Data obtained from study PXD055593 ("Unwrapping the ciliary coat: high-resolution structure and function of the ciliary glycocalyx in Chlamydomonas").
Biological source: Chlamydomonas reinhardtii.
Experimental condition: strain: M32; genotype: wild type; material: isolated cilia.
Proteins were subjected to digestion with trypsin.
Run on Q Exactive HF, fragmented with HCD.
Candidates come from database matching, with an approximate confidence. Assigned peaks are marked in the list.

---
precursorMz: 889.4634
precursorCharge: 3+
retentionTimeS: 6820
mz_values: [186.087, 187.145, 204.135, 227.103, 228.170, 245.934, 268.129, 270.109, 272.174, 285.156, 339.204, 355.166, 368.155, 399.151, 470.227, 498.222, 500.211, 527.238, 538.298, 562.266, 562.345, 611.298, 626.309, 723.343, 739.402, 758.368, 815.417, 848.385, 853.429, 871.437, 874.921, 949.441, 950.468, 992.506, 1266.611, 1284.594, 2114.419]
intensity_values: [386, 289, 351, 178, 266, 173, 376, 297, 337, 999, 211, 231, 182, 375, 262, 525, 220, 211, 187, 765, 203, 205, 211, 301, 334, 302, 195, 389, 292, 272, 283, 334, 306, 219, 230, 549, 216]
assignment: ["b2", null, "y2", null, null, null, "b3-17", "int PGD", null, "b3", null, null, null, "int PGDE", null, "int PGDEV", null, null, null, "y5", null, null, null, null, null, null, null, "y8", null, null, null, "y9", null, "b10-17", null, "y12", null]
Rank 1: QGVVKPGDEVIFLPTHTTANPC(cam)TGK
Conf.: probable
Other contenders: none close
Chemical formula: C117H188N32O37S | Precursor error: +5.6 ppm | Bond coverage: 7 of 24 | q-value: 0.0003 | Measured neutral mass: 2665.368 Da | Peptide ends: one end was not made by the enzyme